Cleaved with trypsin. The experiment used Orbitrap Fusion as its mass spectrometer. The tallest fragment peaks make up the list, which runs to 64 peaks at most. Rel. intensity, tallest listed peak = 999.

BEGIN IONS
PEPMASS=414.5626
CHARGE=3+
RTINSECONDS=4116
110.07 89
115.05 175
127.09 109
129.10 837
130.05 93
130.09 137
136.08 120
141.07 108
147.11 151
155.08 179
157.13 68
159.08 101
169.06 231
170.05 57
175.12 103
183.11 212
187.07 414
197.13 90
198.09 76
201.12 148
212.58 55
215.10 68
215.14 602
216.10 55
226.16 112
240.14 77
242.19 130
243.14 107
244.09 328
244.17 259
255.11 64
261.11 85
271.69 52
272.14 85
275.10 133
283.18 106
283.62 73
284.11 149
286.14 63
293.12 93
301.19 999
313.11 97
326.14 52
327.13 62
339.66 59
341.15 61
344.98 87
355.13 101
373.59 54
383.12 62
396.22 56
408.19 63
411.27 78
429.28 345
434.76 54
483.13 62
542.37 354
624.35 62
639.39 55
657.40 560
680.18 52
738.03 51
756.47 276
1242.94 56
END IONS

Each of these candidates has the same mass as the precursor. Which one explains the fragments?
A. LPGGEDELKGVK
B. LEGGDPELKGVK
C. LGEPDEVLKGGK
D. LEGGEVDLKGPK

D
Count the b and y ions that match: 1 for A, 2 for B, 1 for C and 9 for D.

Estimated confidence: 0.99
Fragment ions:
129.10	y1-H2O
130.09	y1-NH3
147.11	y1
215.14	a2
226.16	y2-H2O
243.14	b2
244.09	internal EGG
244.17	y2
271.69	y5²⁺
283.18	y3-H2O
286.14	internal GEV
301.19	y3
411.27	y4-H2O
429.28	y4
542.37	y5
639.39	y6-H2O
657.40	y6
756.47	y7